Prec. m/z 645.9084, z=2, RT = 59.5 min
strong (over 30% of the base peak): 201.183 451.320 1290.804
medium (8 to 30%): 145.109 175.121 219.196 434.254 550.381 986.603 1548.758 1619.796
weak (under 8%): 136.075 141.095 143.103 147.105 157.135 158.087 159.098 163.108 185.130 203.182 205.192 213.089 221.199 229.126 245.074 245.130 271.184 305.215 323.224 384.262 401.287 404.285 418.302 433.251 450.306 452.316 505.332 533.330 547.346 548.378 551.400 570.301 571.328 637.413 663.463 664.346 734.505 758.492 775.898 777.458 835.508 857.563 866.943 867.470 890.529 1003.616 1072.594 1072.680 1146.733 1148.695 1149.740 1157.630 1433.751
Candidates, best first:
- (+304.21)-EVMLILIR [90%]
Modifications: an iTRAQ 8-plex tag on the N-terminus; Calculated mass: 1289.8048 Da; Precursor mass error: -2.0 ppm; Intensity explained: 34%; Backbone bonds with an ion: 6 of 7; Taxon: Homo sapiens
Peaks accounted for: 175.12 [y1]; 305.22 [whole tag]; 384.26 [y3-NH3]; 401.29 [y3]; 434.25 [b1]; 505.33 [a2]; 533.33 [b2]; 758.49 [y6]; 777.46 [b4]; 857.56 [y7]; 890.53 [b5]; 1003.62 [b6]; 1290.80 [precursor]

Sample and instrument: Sample: Homo sapiens. Conditions of this sample: strain: Calu-3; material: cells. The protease used was trypsin. Acquired on TripleTOF 5600.